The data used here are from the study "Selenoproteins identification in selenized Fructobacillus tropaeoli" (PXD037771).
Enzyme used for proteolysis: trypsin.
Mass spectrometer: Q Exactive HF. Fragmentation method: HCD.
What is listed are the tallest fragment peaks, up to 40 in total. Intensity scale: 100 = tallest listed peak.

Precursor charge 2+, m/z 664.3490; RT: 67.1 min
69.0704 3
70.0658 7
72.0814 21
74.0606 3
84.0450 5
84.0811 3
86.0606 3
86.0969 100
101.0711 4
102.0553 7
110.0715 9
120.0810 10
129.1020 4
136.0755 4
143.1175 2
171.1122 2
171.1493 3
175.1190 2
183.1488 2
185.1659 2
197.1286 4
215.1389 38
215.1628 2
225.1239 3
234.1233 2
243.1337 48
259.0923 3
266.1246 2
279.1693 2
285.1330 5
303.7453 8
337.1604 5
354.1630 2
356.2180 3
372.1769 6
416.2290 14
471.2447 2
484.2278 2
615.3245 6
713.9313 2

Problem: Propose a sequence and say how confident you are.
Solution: {"IELEEVAQHFL": "98%"}

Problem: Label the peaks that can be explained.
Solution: immonium V at 72.08, immonium E-H2O at 84.05, immonium L/I at 86.10, immonium Q at 101.07, immonium E at 102.06, immonium H at 110.07, immonium F at 120.08, internal-VA-CO at 143.12, internal-VA at 171.11, a2 at 215.14, b2-H2O at 225.12, b2 at 243.13, internal-EE at 259.09, internal-QH at 266.12, y2 at 279.17, internal-HF at 285.13, internal-AQH at 337.16, internal-ELE-H2O at 354.16, b3 at 356.22, internal-ELE at 372.18, y3 at 416.23, internal-LEEV at 471.24, internal-AQHF at 484.23, y5 at 615.32

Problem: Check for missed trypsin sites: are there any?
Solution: None present.